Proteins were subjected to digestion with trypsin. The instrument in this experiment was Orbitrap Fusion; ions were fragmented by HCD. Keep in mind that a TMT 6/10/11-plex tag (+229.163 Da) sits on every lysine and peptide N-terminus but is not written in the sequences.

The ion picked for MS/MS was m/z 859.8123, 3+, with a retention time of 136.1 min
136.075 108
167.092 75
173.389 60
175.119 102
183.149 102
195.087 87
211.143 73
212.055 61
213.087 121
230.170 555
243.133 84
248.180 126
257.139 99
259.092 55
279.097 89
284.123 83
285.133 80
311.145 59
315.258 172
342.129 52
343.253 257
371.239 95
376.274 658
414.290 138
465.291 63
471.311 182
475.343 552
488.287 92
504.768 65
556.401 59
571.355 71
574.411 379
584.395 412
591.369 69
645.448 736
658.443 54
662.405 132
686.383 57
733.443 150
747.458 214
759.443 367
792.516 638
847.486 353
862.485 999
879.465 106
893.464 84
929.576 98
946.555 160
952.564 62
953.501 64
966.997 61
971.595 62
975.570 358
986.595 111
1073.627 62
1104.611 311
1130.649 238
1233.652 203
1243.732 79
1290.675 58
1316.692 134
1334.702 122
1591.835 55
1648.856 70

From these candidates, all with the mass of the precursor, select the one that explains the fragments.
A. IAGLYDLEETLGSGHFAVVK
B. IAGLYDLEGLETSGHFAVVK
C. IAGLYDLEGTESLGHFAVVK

A.

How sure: almost certain
What each peak is: 862.485 (b6); 645.448 (y4); 376.274 (y1); 792.516 (y5); 230.170 (tag ion); 475.343 (y2); 584.395 (b4); 574.411 (y3); 975.570 (b7); 1104.611 (b8); 343.253 (b1); 1130.649 (y9); 747.458 (b5); 1233.652 (b9); 471.311 (b3); 315.258 (a1); 414.290 (b2); 1316.692 (b10-H2O); 1334.702 (b10); 986.595 (y7); 136.075 (Y immonium); 257.139 (internal HF-CO); 929.576 (y6); 279.097 (internal YD); 195.087 (internal GH); 243.133 (internal LE); 893.464 (b15^2+); 285.133 (internal HF); 1243.732 (y10); 167.092 (internal GH-CO); 1648.856 (b14); 465.291 (y6^2+); 1073.627 (y8); 966.997 (b16^2+); 556.401 (y3-H2O); 1591.835 (b13); 259.092 (internal EE)